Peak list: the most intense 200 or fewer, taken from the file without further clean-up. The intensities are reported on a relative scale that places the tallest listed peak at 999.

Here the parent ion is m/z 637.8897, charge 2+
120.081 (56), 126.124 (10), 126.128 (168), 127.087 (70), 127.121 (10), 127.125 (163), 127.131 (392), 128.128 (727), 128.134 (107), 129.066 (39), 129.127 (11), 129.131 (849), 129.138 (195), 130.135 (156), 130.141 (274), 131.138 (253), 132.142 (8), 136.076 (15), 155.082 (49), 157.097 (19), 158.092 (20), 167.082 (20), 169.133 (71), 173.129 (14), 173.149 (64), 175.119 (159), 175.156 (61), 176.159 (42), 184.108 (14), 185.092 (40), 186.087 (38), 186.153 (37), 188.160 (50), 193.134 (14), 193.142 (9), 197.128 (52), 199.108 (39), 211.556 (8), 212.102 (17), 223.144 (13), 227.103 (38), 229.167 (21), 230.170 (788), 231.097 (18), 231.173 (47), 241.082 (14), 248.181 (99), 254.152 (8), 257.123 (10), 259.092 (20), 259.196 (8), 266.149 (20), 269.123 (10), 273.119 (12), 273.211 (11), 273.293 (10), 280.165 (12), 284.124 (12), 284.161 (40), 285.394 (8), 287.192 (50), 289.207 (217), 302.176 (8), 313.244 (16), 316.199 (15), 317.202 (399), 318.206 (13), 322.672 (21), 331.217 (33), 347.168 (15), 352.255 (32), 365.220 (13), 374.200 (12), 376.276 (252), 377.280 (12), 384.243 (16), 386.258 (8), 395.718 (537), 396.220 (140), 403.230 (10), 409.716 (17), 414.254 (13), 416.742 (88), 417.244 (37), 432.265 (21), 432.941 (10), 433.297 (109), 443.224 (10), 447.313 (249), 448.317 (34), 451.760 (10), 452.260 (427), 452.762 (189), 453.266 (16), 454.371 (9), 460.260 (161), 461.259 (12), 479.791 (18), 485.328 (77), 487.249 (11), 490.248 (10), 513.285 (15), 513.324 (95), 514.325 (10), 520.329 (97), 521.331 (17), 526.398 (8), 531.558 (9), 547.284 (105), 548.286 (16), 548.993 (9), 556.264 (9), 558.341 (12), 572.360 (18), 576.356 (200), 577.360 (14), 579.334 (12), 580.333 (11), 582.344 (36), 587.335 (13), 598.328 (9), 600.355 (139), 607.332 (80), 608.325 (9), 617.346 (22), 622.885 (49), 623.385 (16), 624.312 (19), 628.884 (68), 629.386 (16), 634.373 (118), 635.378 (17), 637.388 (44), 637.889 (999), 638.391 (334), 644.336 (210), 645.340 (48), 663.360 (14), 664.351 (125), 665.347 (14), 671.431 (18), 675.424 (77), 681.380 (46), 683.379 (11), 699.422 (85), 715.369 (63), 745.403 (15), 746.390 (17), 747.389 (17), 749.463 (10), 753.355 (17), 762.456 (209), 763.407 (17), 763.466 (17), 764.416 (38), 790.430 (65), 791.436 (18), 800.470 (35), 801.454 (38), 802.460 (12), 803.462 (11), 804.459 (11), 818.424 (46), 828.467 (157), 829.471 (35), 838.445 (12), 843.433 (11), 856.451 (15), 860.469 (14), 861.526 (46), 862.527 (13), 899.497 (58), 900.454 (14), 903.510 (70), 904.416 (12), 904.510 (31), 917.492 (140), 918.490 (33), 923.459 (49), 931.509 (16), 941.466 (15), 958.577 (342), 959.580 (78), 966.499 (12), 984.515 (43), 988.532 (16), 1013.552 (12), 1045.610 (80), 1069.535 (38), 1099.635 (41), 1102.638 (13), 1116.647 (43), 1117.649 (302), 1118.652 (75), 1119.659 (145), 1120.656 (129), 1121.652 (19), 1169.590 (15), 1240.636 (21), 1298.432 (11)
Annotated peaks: 126.124 (tag reporter), 126.128 (tag reporter), 127.121 (tag reporter), 127.125 (tag reporter), 127.131 (tag reporter), 128.128 (tag reporter), 128.134 (tag reporter), 129.127 (tag reporter), 129.131 (tag reporter), 129.138 (tag reporter), 130.135 (tag reporter), 130.141 (tag reporter), 131.138 (tag reporter), 132.142 (tag reporter iso1), 230.170 (intact tag), 231.173 (intact tag iso1), 266.149 (internal PVS-H2O), 284.161 (internal PVS), 289.207 (a(1)), 317.202 (b(1)), 318.206 (b(1) iso1), 376.276 (y(1)), 377.280 (y(1) iso1), 386.258 (a(2)), 414.254 (b(2)), 447.313 (y(2)), 448.317 (y(2) iso1), 479.791 (y(7)++), 485.328 (a(3)), 513.324 (b(3)), 514.325 (b(3) iso1), 558.341 (y(3)-H2O), 572.360 (a(4)), 576.356 (y(3)), 577.360 (y(3) iso1), 582.344 (b(4)-H2O), 600.355 (b(4)), 628.884 (precursor-H2O++), 629.386 (precursor-H2O++ iso1), 637.889 (precursor++), 638.391 (precursor++ iso1), 671.431 (a(5)), 675.424 (y(4)), 699.422 (b(5)), 762.456 (y(5)), 763.466 (y(5) iso1), 800.470 (a(6)), 828.467 (b(6)), 829.471 (b(6) iso1), 861.526 (y(6)), 862.527 (y(6) iso1), 899.497 (b(7)), 958.577 (y(7)), 959.580 (y(7) iso1)
Leading candidate: (+229.16)-SPVSVEAK(+229.16), probability 0.99
Chemical formula: C51[13C]8H101N11[15N]2O17; Precursor mass error: +0.1 ppm; Explained intensity: 57%; Cleavages seen: 7 of 7; From protein: Tenascin-X (TNXB, P22105); Residues: 1655-1662; Taxon: Homo sapiens; Stretches of unproven order: none

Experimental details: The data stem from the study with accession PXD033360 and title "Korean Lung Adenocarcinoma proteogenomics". The sample was taken from Homo sapiens. The sample: material: lung tissue; clinical group: never-smoker lung adenocarcinoma without EGFR or ALK alteration; extract: tryptic peptides, high-pH reversed-phase fraction, global proteome; fraction: 19. The peptides come from proteins digested with trypsin. For these measurements the instrument was Q Exactive and fragmentation was done by HCD.